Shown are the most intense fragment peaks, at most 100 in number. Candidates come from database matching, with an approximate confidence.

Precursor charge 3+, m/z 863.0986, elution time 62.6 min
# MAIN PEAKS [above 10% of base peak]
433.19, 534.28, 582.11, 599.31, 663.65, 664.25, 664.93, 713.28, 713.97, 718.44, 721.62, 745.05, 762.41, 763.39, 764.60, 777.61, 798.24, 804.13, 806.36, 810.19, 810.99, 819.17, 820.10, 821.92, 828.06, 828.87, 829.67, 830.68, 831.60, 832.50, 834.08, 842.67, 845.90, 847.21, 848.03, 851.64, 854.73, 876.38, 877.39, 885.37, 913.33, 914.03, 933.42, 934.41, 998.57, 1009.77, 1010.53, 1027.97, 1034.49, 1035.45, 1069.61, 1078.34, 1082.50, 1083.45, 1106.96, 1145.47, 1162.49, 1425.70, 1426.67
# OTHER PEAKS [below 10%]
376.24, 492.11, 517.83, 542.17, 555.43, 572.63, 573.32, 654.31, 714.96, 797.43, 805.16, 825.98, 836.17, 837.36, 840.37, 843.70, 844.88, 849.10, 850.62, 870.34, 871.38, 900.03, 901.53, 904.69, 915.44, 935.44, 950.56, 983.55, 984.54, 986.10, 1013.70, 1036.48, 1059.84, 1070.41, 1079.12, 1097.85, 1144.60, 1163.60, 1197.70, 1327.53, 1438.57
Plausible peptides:
  (+229.16)-HGC(+125.05)AFLVDEVQTGGGC(+125.05)TGK(+229.16)	99%
Formula: C106[13C]8H177N27[15N]2O35S2
Calculated mass: 2586.2612 Da
Cleavages seen: 13 of 18
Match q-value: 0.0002
From protein: 4-aminobutyrate aminotransferase, mitochondrial (Abat, P61922)
Organism: Mus musculus
Observed mass: 2586.274 Da
Identified fragments: y1 376.24, y2 433.19, y3 534.28, y4 762.41, y6 876.38, y7 933.42, y8 1034.49, y8 2+ 517.83, y9 1162.49, b5 870.34, b6 983.55, b8 2+ 599.31, b9 2+ 664.25, b10 1425.70, b10 2+ 713.28, b11 2+ 777.61, b12 2+ 828.06, b14 2+ 885.37, b15 2+ 913.33, b17 2+ 1078.34, b18 2+ 1106.96, y7-H2O 915.44, y9-H2O 1144.60, y9-NH3 1145.47, y5 or b12-H2O 2+ 819.17, b7 or y17 2+ 1082.50, y4 isotope 763.39, y6 isotope 877.39, y7 isotope 934.41, y8 isotope 1035.45, y9 isotope 1163.60, b10 isotope 1426.67

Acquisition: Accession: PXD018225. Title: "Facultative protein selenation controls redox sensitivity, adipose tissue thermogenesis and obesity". Organism(s): Mus musculus. Peptides were produced with trypsin as the protease. Precursors were fragmented using CID; instrument: LTQ Orbitrap Velos. Fragment masses are of low resolution, good to about 0.5 m/z.